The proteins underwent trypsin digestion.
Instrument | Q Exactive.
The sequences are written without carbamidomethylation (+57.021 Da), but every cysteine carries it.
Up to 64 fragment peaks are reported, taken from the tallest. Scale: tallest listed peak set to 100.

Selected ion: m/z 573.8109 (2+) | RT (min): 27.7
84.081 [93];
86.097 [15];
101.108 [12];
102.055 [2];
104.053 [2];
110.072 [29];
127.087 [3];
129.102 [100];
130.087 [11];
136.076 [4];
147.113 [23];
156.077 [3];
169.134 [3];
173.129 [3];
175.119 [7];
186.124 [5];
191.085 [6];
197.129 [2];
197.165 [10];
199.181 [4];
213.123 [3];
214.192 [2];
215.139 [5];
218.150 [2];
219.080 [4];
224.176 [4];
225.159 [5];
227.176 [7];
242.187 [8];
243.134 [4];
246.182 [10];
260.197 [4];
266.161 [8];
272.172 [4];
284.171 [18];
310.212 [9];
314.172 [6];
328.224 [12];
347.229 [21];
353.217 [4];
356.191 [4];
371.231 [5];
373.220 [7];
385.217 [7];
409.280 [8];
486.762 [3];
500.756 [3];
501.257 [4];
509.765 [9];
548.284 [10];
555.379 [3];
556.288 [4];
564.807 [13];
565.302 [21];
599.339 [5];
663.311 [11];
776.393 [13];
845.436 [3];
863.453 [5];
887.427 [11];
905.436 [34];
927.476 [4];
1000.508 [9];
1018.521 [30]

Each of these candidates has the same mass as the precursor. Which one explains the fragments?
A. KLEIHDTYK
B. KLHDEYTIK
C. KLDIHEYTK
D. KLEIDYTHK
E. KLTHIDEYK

D (KLEIDYTHK). The matched b and y ions number 10 for A, 9 for B, 7 for C, 15 for D and 7 for E.

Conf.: 0.99
Fragment ions: y1-H2O = 129.10 | imm. K-NH3 = 84.08 | y7 = 905.44 | y8 = 1018.52 | imm. H = 110.07 | y1 = 147.11 | parent-NH3++ = 565.30 | y2 = 284.17 | imm. L/I = 86.10 | y6 = 776.39 | parent-H2O++ = 564.81 | a1 = 101.11 | y1-NH3 = 130.09 | y7-H2O = 887.43 | y5 = 663.31 | y4 = 548.28 | b8 = 1000.51 | y8++ = 509.77 | b2 = 242.19 | y2-H2O = 266.16 | y3 = 385.22 | b7 = 863.45 | b3 = 371.23 | LE-CO internal = 215.14 | b5 = 599.34 | b2-NH3 = 225.16 | b2-H2O = 224.18 | LE internal = 243.13 | imm. Y = 136.08 | b3-H2O = 353.22 | b8++ isotope = 501.26 | b7-H2O = 845.44 | b8++ = 500.76 | imm. E = 102.06 | a2 = 214.19